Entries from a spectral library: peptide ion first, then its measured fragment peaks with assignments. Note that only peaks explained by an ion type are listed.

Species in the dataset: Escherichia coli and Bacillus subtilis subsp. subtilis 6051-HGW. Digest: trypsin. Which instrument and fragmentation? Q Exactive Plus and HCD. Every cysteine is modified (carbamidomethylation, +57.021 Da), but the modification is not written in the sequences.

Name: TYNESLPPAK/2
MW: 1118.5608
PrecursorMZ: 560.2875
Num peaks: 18
84.0450 3 imm(E-H2O)
86.0970 33 imm(L/I)
87.0561 5 imm(N)
129.1024 7 y1-H2O
130.0864 4 y1-NH3
136.0757 14 imm(Y)
147.1128 4 y1
201.1233 48 y2-NH3
237.1229 100 a2
244.0917 4 internal NE
265.1188 12 b2
266.1495 5 internal PPA
315.2036 5 y3
394.2456 6 y4-H2O
412.2548 80 y4
612.3678 7 y6
741.4128 5 y7
855.4551 34 y8
ID confidence: 0.99